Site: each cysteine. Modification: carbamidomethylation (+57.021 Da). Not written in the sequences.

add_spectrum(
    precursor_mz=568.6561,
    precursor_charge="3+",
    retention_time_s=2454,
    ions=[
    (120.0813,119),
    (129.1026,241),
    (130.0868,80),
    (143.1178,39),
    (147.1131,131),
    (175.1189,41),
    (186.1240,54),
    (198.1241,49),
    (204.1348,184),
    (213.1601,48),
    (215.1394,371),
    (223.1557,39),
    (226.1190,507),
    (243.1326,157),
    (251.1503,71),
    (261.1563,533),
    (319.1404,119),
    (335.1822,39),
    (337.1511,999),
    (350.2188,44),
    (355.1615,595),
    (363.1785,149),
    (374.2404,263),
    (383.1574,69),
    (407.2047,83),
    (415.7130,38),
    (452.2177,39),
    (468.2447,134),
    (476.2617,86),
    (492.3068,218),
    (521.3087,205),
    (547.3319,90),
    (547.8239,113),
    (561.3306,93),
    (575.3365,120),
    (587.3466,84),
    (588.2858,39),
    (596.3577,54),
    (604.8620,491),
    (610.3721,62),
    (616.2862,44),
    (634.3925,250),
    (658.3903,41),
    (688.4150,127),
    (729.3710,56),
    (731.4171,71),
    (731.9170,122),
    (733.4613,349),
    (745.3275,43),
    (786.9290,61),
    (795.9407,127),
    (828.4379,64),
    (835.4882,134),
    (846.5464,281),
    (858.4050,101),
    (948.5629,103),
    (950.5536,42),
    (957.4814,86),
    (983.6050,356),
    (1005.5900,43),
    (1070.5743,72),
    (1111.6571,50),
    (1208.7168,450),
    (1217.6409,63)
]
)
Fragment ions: 147.1131 = y1, 204.1348 = y2, 261.1563 = y3, 374.2404 = y4, 521.3087 = y5, 634.3925 = y6, 733.4613 = y7, 846.5464 = y8, 983.6050 = y9, 492.3068 = y9^2+, 1111.6571 = y10, 1208.7168 = y11, 604.8620 = y11^2+, 731.4171 = y14^2+, 795.9407 = y15^2+, 243.1326 = b2, 858.4050 = b8, 1070.5743 = b10, 129.1026 = y1-H2O, 130.0868 = y1-NH3, 186.1240 = y2-H2O, 547.8239 = y10-NH3^2+, 786.9290 = y15-H2O^2+, 215.1394 = a2, 198.1241 = internal PQ-CO, 213.1601 = internal LV, 223.1557 = internal HL-CO, 226.1190 = internal PQ, 251.1503 = internal HL, 350.2188 = internal HLV, 363.1785 = internal PQH, 383.1574 = internal ED[Dehydrated]GV, 476.2617 = internal PQHL, 688.4150 = internal PQHLVL, 120.0813 = imm F, 731.9170 = y14^2+ iso1
Peptide candidates:
#1 IED[Dehydrated]GVPQHLVLFLGGK 0.85
PTMs: dehydration on D3
Elemental formula: C80H126N20O21
Calculated mass: 1702.9406 Da
Error: +3.4 ppm
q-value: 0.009
Residues the ladder does not order: D3-V5

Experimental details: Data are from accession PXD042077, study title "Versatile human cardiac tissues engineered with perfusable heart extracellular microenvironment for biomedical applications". The sample originates from Sus scrofa domesticus. Sample details: material: decellularized heart extracellular matrix hydrogel. The protease used was trypsin. Peptides were fragmented with HCD and the spectra were recorded on Q Exactive HF.